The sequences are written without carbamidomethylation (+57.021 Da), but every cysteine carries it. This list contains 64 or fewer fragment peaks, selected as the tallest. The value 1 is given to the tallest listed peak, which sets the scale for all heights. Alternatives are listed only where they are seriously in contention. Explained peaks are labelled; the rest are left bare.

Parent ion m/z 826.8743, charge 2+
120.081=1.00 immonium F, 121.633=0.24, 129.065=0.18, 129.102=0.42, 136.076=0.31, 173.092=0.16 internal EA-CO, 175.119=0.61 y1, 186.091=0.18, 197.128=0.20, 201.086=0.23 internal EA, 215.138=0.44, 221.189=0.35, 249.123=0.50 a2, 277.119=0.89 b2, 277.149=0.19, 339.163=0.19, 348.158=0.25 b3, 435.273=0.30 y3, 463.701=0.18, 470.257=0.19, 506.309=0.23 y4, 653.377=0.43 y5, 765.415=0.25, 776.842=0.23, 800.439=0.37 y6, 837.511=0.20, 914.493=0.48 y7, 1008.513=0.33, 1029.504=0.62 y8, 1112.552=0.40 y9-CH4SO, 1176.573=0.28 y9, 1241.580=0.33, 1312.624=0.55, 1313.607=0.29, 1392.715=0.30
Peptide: FEAEM(+15.99)DNFFALFR
Posterior probability: 0.99
Modifications: oxidation on M5 | Chemical formula: C77H105N17O22S | Precursor error: -0.0 ppm | Cleavages seen: 10 of 12 | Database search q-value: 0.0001 | Protein match: UTP--glucose-1-phosphate uridylyltransferase (ASPBRDRAFT_59659, A0A1L9U4G0) | Observed mass: 1651.734 Da | Order not fixed by the main ion series: F1-E2, L11-F12

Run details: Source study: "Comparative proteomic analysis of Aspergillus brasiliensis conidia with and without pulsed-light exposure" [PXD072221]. The origin of the sample is Aspergillus brasiliensis CBS 101740. enzyme=trypsin. The instrument was Q Exactive HF.